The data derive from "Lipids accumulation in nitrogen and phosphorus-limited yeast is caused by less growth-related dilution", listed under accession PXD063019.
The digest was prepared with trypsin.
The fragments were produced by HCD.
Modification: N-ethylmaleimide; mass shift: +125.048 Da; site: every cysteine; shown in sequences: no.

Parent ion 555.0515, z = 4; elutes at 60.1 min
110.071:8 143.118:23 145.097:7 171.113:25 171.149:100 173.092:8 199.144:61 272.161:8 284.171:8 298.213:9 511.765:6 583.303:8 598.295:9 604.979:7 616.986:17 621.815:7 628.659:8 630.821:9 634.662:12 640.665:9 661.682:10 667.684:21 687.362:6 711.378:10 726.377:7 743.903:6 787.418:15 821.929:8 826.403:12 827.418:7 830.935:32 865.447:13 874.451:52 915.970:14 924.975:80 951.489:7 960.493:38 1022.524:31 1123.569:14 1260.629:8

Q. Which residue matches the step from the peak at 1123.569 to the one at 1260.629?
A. Subtraction gives 137.060, which matches the residue mass of histidine (H) (137.059).

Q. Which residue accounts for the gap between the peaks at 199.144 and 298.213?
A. The difference is 99.069, which corresponds to valine (V), residue mass 99.068.

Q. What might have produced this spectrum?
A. VVVATSSSLLHTPVDLANEHK (99%)

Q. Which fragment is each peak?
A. y2 +HK (284.171) | y5 +ANE (598.295) | y6 +L (711.378) | y7 +D (826.403) | y9 +PV (1022.524) | y9++ (511.765) | y10 +T (1123.569) | y11 +H (1260.629) | y11++ (630.821) | y12++ +L (687.362) | y13++ +L (743.903) | y14++ +S (787.418) | y15++ +S (830.935) | y16++ +S (874.451) | y16+++ (583.303) | y17++ +T (924.975) | y17+++ (616.986) | y18++ +A (960.493) | y18+++ (640.665) | b2 +VV (199.144) | b3 +V (298.213) | y11-H2O++ (621.815) | y15-H2O++ (821.929) | y16-H2O++ (865.447) | y17-H2O++ (915.970) | y18-H2O++ (951.489) | a2 (171.149) | internal VA-CO (143.118) | internal AT-CO (145.097) | internal VA (171.113) | internal AT (173.092) | internal VAT (272.161) | imm. H (110.071)

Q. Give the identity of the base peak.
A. The annotation at m/z 171.149 is a2, which stands for the first 2 residues (VV), charge 1+, minus CO.